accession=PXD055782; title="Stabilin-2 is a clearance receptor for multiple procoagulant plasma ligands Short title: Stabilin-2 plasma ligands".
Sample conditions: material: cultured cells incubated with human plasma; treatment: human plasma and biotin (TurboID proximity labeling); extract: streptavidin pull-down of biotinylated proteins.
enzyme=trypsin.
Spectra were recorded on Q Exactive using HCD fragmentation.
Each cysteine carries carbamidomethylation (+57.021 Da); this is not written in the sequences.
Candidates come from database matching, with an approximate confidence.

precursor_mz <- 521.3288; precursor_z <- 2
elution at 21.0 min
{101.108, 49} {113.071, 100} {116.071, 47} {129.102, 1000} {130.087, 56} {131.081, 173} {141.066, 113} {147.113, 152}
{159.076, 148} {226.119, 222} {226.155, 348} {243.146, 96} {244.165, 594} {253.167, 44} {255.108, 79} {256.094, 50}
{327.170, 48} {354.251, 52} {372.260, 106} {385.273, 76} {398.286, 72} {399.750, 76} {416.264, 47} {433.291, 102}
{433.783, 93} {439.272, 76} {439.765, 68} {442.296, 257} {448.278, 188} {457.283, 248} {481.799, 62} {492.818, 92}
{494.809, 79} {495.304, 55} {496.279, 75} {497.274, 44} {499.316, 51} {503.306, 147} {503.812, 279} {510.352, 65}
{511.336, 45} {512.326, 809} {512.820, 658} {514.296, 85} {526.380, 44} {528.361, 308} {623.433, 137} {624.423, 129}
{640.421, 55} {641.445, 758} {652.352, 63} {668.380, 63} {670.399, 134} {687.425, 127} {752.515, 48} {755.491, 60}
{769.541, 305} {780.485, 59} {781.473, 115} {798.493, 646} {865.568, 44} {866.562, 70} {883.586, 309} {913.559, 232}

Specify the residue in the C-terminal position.
That is lysine (K).

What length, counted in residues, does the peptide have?
It has 9 residues.

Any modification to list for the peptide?
Modifications to report: none.

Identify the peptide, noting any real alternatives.
  GTNKLRKPK [high]

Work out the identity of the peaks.
101.108 imm K, 129.102 y1-H2O, 130.087 y1-NH3, 131.081 a2, 141.066 b2-H2O, 147.113 y1, 159.076 b2, 226.155 y2-H2O, 243.146 internal NK, 244.165 y2, 255.108 b3-H2O, 256.094 b3-NH3, 354.251 y3-H2O, 372.260 y3, 385.273 y6++, 398.286 internal KLR, 399.750 b7++, 433.783 y7-NH3++, 439.272 b8-H2O++, 439.765 b8-NH3++, 442.296 y7++, 448.278 b8++, 492.818 y8++, 497.274 b5-NH3, 510.352 y4-H2O, 511.336 y4-NH3, 512.326 precursor-H2O++, 512.820 precursor-NH3++, 514.296 b5, 526.380 internal KLRK, 528.361 y4, 624.423 y5-NH3, 641.445 y5, 670.399 b6, 752.515 y6-NH3, 769.541 y6, 780.485 b7-H2O, 781.473 b7-NH3, 798.493 b7, 866.562 y7-NH3, 883.586 y7

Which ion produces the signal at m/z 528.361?
The ion y4 accounts for m/z 528.361: the last 4 residues (RKPK), charge 1+.

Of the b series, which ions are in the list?
b2, b5, b6, b7 and b8.